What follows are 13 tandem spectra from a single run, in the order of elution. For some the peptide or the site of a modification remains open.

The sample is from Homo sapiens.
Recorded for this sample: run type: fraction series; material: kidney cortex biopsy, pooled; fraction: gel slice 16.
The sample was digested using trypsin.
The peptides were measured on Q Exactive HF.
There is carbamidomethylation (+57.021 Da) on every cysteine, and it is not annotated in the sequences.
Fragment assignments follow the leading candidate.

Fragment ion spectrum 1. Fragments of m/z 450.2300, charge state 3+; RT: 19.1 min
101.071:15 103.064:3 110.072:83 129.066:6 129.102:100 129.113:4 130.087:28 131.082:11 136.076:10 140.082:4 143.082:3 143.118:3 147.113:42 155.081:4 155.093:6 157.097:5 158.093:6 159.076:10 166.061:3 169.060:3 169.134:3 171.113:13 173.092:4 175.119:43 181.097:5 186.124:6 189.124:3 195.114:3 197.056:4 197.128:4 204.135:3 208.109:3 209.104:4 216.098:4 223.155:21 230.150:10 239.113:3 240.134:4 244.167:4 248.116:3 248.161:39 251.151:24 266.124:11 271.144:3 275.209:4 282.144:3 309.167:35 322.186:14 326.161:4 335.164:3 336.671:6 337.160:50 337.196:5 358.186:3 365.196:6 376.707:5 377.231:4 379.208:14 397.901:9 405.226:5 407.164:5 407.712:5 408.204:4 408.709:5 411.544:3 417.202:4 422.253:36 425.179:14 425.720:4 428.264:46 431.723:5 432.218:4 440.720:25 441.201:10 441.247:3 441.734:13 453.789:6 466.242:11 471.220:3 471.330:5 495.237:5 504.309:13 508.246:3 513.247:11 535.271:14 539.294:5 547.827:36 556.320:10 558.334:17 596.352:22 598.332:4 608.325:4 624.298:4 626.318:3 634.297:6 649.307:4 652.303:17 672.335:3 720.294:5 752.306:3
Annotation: none
Suggested sequence: none found

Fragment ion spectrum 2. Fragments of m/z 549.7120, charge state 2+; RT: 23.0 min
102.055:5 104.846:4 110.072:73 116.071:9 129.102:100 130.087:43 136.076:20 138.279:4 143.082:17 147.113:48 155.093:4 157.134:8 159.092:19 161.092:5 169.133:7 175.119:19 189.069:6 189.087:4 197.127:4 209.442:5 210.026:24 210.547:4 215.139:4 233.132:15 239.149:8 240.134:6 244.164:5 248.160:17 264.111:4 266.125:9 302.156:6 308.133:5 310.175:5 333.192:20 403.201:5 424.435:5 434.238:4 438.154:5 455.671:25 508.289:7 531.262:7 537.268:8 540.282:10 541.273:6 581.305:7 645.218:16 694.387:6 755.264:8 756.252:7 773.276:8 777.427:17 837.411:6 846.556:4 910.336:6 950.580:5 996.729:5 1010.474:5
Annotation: none
Suggested sequence: not identified

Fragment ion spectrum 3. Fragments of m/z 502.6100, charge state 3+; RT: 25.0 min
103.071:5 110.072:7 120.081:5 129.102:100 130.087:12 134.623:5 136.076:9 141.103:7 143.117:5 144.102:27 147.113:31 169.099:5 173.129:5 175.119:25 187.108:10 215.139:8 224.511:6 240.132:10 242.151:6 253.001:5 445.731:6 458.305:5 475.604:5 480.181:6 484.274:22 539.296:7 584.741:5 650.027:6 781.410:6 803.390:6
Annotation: none
Suggested sequence: unknown

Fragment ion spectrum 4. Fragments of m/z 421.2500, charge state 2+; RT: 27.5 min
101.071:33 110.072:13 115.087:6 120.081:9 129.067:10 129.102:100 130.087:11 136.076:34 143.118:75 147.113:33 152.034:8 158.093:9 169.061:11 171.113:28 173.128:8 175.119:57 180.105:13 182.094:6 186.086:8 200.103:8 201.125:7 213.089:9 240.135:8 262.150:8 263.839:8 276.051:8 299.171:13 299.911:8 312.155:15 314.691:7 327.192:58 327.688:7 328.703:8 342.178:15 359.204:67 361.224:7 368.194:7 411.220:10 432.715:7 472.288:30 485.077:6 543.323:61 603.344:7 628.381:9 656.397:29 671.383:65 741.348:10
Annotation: 175.119 y(1) +R, 262.150 y(2) +S, 359.204 y(3) +P, 472.288 y(4) +L, 543.323 y(5) +A, 671.383 y(6) +Q, 171.113 b(2) +AV, 299.171 b(3) +Q, 158.093 y(1)-NH3, 342.178 y(3)-NH3, 327.192 y(6)-H2O^2, 143.118 a(2), 200.103 int. QA, 101.071 immonium Q
Suggested sequence: AVQALPSR
Chance of being right: 0.95
Next best: none found

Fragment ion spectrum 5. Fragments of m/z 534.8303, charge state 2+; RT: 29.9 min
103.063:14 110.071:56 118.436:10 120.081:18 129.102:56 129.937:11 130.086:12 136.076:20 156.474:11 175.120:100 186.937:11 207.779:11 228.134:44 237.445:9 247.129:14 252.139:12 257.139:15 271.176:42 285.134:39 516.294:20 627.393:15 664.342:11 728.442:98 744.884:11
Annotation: none
Suggested sequence: unidentified

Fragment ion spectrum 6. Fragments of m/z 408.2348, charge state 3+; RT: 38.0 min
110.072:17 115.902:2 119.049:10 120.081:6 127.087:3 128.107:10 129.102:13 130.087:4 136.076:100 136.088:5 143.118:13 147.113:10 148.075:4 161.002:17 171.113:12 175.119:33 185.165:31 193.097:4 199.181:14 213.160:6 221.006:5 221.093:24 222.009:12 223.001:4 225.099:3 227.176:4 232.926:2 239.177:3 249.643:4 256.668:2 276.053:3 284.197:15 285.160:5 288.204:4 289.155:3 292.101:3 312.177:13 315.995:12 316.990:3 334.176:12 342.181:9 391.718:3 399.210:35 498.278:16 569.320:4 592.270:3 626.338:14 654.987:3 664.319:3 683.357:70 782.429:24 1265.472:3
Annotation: 147.113 y(1) +K, 683.357 y(5), 342.181 y(5)^2, 782.429 y(6) +V, 391.718 y(6)^2, 227.176 b(2) +LL, 129.102 y(1)-H2O, 130.087 y(1)-NH3, 199.181 a(2), 110.072 immonium H
Suggested sequence: LLDVVHNERK
Chance of being right: 0.70
Next best: none of these (0.30)

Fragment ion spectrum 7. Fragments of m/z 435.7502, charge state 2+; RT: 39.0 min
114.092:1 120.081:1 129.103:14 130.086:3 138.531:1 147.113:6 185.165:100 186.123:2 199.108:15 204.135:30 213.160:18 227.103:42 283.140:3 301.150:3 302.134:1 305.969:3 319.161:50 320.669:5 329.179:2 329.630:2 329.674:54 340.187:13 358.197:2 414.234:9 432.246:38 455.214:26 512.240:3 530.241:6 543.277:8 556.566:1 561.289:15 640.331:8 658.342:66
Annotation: none
Suggested sequence: no reliable match

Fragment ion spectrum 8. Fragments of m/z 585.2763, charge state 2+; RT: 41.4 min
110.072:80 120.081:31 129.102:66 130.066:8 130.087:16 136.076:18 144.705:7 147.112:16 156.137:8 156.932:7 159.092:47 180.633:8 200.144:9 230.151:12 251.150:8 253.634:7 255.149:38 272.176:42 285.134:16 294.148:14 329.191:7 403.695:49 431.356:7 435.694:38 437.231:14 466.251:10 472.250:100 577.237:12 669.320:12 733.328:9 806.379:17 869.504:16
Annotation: none
Suggested sequence: not identified

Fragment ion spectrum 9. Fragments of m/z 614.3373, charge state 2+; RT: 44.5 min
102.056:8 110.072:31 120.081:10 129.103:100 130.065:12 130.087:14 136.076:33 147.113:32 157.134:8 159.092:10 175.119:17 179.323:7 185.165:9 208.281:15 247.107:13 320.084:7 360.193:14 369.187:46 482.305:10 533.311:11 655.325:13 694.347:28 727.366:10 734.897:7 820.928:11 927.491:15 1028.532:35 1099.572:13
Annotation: 175.119 y(1) +R, 727.366 y(5), 927.491 y(7) +SI, 1028.532 y(8) +T, 1099.572 y(9) +A, 102.056 immonium E, 120.081 immonium F, 136.076 immonium Y
Suggested sequence: KATSILEFYR
Chance of being right: 0.90
Next best: none found

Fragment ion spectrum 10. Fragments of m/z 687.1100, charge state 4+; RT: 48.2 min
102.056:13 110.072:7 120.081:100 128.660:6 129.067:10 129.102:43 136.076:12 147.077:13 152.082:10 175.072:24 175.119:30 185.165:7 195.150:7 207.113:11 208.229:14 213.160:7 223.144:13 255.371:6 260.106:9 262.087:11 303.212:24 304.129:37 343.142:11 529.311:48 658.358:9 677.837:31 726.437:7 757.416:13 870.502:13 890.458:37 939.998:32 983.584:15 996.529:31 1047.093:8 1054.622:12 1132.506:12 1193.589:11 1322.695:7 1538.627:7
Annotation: none
Suggested sequence: unknown

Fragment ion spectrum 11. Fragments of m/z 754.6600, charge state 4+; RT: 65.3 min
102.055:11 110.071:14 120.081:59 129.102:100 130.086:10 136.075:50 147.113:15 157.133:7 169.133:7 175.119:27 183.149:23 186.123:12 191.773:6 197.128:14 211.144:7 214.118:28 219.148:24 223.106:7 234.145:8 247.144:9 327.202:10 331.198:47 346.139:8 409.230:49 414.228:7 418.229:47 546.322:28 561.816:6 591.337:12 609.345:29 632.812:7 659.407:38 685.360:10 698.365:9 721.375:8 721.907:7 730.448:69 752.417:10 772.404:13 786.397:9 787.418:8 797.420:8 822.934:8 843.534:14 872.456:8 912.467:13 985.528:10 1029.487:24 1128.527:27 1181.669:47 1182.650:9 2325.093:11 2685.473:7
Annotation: none
Suggested sequence: unassigned

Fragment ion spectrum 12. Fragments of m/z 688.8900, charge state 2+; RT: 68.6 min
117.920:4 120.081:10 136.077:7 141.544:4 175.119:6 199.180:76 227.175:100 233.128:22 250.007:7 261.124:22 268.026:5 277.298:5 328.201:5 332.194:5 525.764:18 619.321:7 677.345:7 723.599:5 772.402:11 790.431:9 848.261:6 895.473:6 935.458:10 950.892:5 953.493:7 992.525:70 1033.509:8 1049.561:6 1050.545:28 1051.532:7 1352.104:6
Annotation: none
Suggested sequence: no peptide assigned

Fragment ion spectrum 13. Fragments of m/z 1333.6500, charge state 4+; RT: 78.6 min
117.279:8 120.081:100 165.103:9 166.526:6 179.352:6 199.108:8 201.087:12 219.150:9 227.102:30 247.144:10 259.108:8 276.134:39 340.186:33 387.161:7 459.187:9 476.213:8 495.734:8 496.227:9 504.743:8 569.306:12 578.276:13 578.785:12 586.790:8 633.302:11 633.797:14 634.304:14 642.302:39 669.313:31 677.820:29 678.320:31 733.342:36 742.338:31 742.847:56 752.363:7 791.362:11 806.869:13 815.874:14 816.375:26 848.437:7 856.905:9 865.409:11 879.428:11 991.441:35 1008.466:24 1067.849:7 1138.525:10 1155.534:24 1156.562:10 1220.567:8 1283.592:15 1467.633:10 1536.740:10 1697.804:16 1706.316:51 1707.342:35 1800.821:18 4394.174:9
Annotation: none
Suggested sequence: unidentified